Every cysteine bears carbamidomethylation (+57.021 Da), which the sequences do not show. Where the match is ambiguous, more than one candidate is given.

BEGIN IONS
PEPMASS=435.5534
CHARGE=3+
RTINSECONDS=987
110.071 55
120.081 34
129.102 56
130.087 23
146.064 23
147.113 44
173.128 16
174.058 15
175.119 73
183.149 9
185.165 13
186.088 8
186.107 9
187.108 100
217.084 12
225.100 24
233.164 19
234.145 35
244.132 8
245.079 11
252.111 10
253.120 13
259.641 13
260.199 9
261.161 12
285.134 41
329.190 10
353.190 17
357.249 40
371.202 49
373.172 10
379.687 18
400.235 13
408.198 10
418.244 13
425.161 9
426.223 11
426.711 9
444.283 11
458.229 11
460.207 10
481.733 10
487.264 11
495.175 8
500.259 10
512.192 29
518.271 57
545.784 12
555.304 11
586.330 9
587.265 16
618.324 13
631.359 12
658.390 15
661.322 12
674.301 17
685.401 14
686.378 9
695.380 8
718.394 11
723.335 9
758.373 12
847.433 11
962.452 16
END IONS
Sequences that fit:
* DVKDESLFHSK (near certain)
PTMs: none | Formula: C57H89N15O20 | Calculated mass: 1303.6408 Da | Intensity explained: 61% | From protein: Epithelial cell adhesion molecule (EPCAM, Q3T0L5) | Organism: Bos taurus | Neutral mass: 1303.638 Da | Order not fixed by the main ion series: D1-V2
Interpreted peaks: {"110.07": "imm. H", "120.08": "imm. F", "129.10": "y1-H2O", "130.09": "y1-NH3", "147.11": "y1", "186.11": "y3 2+", "187.11": "a2", "217.08": "int. ES", "225.10": "int. HS", "233.16": "int. LF-CO", "234.15": "y2", "244.13": "int. KD", "245.08": "int. DE", "259.64": "y4 2+", "261.16": "int. LF", "285.13": "b5-H2O 2+", "353.19": "y3-H2O", "371.20": "y3", "373.17": "int. KDE", "458.23": "b4", "460.21": "int. KDES", "481.73": "y8 2+", "500.26": "y4-H2O", "518.27": "y4", "545.78": "y9 2+", "587.27": "b5", "631.36": "y5", "674.30": "b6", "718.39": "y6", "847.43": "y7", "962.45": "y8"}

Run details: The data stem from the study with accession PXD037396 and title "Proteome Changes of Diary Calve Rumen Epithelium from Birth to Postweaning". The material is from Bos taurus. Sample conditions: strain: Holstein; material: rumen epithelium. Proteins were digested with trypsin. Spectra were acquired by HCD fragmentation; the instrument was Q Exactive HF.